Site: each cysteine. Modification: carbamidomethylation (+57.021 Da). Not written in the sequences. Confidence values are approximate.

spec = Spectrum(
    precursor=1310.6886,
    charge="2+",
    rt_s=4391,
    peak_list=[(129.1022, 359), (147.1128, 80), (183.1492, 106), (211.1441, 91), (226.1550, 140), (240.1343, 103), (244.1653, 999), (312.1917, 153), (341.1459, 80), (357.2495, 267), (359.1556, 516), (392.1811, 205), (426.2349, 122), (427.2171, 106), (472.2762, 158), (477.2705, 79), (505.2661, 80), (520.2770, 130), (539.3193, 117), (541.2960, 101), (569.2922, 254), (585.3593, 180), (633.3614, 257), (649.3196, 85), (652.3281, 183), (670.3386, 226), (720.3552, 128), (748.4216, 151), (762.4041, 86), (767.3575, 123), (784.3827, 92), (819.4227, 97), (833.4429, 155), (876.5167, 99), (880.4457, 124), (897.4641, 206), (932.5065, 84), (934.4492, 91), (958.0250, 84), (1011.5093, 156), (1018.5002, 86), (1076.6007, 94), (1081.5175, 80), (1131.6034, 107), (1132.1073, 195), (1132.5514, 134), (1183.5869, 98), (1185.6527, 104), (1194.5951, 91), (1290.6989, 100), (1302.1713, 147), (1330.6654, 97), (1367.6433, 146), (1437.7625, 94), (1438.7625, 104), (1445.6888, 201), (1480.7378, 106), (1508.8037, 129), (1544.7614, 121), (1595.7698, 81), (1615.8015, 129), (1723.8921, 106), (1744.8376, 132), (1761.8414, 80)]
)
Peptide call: KDDPLTNLNTAFDVAEKYLDIPK
Conf.: 90%
Molecular formula: C118H186N28O39
Theoretical neutral mass: 2619.3432 Da
Mass error: +7.4 ppm
Bonds covered: 19 of 22
Organism: Homo sapiens
Fragment matches: y1-H2O = 129.1022; y1 = 147.1128; int. PL-CO = 183.1492; int. PL = 211.1441; y2-H2O = 226.1550; y2 = 244.1653; int. PLT = 312.1917; b3-H2O = 341.1459; y3 = 357.2495; b3 = 359.1556; int. YLD = 392.1811; int. PLTN = 426.2349; int. DPLT = 427.2171; y4 = 472.2762; int. YLDI = 505.2661; int. KYLD = 520.2770; int. PLTNL = 539.3193; a5 = 541.2960; b5 = 569.2922; y5 = 585.3593; b6-H2O = 652.3281; b6 = 670.3386; y6 = 748.4216; b7-NH3 = 767.3575; b7 = 784.3827; y7 = 876.5167; b8-NH3 = 880.4457; b8 = 897.4641; b9 = 1011.5093; b18++ = 1018.5002; y9 = 1076.6007; y20++ = 1131.6034; y20++ M+1 = 1132.1073; b20++ = 1132.5514; b11 = 1183.5869; y11 = 1290.6989; precursor-NH3++ = 1302.1713; b12 = 1330.6654; y12 = 1437.7625; y12 M+1 = 1438.7625; b13 = 1445.6888; y13 = 1508.8037; b14 = 1544.7614; b15 = 1615.8015; y15 = 1723.8921; b16 = 1744.8376

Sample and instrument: Source organism: Homo sapiens. Proteolysis: trypsin. The data were collected using HCD fragmentation.